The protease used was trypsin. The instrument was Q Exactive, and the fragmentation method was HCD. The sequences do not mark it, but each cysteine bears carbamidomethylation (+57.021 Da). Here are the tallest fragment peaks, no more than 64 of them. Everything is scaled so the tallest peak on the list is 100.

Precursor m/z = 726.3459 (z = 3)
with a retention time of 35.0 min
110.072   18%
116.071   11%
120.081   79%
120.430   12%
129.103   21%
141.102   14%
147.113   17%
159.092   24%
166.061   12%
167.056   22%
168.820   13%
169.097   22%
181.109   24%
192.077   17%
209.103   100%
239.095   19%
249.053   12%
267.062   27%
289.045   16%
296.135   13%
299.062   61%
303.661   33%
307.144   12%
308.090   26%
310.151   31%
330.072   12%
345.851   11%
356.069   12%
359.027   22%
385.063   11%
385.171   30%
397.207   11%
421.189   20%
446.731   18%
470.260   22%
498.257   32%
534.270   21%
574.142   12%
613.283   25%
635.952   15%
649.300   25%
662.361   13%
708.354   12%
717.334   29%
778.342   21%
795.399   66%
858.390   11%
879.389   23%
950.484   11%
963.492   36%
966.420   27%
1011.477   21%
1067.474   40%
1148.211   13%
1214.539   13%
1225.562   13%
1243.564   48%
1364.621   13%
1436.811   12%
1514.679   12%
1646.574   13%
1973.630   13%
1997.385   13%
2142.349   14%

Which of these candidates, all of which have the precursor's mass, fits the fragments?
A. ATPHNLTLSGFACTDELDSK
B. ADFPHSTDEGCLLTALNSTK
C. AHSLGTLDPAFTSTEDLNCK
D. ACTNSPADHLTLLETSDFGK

The peptide is AHSLGTLDPAFTSTEDLNCK (C). Matched b and y ions by option: 2 for A, 1 for B, 15 for C and 2 for D.

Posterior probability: 0.99
Matched peaks:
* 110.072 = immonium H
* 120.081 = immonium F
* 129.103 = y1-H2O
* 141.102 = int(PA-CO)
* 147.113 = y1
* 169.097 = int(PA)
* 181.109 = a2
* 209.103 = b2
* 296.135 = b3
* 307.144 = y2
* 397.207 = int(LDPA)
* 421.189 = y3
* 446.731 = b9++
* 534.270 = y4
* 649.300 = y5
* 662.361 = b7-H2O
* 778.342 = y6
* 795.399 = b8
* 879.389 = y7
* 963.492 = b10
* 966.420 = y8
* 1067.474 = y9
* 1214.539 = y10
* 1364.621 = y12-H2O